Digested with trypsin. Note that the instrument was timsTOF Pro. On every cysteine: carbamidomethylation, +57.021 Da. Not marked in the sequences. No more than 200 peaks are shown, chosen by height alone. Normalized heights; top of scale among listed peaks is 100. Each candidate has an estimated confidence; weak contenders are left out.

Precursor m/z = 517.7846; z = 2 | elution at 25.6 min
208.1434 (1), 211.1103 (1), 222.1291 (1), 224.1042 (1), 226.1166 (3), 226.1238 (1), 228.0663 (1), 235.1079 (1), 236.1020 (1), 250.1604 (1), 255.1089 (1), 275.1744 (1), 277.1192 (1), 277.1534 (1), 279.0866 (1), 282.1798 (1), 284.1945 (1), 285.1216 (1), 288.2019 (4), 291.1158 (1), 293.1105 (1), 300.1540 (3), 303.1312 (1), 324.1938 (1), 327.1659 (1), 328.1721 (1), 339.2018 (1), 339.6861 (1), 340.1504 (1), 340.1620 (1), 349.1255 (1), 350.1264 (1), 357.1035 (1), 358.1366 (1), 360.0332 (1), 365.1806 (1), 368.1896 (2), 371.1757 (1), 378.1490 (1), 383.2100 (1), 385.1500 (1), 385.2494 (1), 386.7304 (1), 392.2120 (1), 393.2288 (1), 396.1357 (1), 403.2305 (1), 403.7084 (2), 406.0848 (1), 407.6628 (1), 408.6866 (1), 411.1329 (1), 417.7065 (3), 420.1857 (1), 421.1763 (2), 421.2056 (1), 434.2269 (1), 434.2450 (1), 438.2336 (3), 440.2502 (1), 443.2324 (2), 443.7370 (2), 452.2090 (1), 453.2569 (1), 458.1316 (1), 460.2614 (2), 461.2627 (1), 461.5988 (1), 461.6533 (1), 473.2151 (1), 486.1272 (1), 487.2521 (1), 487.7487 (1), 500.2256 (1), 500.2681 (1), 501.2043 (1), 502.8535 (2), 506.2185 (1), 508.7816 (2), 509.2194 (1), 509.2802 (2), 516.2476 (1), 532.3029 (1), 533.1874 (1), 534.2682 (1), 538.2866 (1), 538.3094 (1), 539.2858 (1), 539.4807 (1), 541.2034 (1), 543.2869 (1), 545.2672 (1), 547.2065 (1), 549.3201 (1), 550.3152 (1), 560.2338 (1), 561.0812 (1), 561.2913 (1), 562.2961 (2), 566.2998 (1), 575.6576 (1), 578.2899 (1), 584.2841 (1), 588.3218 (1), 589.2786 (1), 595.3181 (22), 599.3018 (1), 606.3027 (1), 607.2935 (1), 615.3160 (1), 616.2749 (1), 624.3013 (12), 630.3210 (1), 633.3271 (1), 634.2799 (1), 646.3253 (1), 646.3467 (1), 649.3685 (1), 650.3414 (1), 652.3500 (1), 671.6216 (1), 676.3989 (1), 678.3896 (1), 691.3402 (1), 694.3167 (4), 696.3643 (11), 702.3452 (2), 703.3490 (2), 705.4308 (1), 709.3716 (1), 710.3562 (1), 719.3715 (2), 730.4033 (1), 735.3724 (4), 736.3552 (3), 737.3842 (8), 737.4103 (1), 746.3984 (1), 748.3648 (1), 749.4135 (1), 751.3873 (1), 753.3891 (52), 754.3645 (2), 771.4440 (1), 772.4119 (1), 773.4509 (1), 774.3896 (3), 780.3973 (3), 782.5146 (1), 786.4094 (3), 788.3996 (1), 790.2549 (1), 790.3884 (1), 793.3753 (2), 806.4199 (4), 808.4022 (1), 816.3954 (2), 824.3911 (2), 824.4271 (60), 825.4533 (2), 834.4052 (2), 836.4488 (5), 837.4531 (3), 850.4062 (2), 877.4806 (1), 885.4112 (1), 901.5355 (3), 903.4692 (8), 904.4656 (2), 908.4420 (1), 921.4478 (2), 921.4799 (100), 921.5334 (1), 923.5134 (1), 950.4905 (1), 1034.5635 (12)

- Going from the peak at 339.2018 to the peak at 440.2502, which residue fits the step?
  The residue mass of threonine (T) is 101.0477, which matches the gap of 101.0484.

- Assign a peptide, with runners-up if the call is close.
  IPAGTGSYLR
Reliability: firm, 99%

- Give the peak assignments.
  m/z 288.2019: y2 +LR
m/z 595.3181: y5 +GSY
m/z 696.3643: y6 +T
m/z 753.3891: y7 +G
m/z 824.4271: y8 +A
m/z 921.4799: y9 +P
m/z 282.1798: b3 +IPA
m/z 339.2018: b4 +G
m/z 440.2502: b5 +T
m/z 434.2450: y3-NH3
m/z 578.2899: y5-NH3
m/z 339.6861: y6-H2O^2
m/z 735.3724: y7-H2O
m/z 736.3552: y7-NH3
m/z 368.1896: y7-H2O^2
m/z 806.4199: y8-H2O
m/z 403.7084: y8-H2O^2
m/z 903.4692: y9-H2O
m/z 566.2998: b7-H2O
m/z 508.7816: prec-H2O^2
m/z 1034.5635: prec
m/z 226.1166: int. PAG
m/z 277.1534: int. YL
m/z 303.1312: int. GTGS
m/z 327.1659: int. PAGT
m/z 421.2056: int. GSYL
m/z 904.4656: y9-H2O isotope

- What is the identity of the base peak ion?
  The peak at m/z 921.4799 belongs to y9, i.e. the last 9 residues (PAGTGSYLR), charge 1+.

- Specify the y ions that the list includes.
  y2, y5, y6, y7, y8 and y9.